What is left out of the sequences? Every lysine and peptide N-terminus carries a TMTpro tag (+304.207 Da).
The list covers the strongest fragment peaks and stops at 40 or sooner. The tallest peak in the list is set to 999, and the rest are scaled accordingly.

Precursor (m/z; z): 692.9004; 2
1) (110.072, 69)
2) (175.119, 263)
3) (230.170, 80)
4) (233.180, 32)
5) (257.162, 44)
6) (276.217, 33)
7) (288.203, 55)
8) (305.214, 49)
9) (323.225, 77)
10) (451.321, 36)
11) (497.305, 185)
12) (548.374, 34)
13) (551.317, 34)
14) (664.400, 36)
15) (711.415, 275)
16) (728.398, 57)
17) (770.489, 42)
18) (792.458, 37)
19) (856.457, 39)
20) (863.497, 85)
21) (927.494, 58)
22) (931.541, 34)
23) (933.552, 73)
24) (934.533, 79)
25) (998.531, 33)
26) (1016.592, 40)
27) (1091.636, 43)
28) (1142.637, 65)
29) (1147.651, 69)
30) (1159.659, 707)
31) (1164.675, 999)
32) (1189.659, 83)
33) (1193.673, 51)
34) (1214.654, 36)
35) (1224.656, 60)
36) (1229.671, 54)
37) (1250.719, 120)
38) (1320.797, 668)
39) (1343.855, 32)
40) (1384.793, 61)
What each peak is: 175.119: y1, 863.497: b5-CH4SO, 934.533: b6-CH4SO, 933.552: y8, 1384.793: prec, 927.494: b5, 728.398: b3, 305.214: intact tag, 257.162: y2-NH3, 770.489: y7, 856.457: b4, 792.458: b4-CH4SO, 664.400: b3-CH4SO, 551.317: b2-CH4SO, 998.531: b6
ID: M[+15.9949]YLQAAIVR (90%)
Mods: oxidation on M1; Molecular formula: C56[13C]7H106N14[15N]2O16S; Calculated mass: 1383.7869 Da; Precursor error: -0.5 ppm; Intensity explained: 20%; From protein: Cullin-2 (CUL2, Q13617); Residues: 678-686; Observed mass: 1383.786 Da; Residues whose order the peaks leave open: I7-V8

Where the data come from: Source species: Homo sapiens. Digestion: trypsin. Mass spectrometer: Q Exactive HF-X. Peaks come from MaxQuant's processed lists, in which most multiply charged fragments are given as 1+.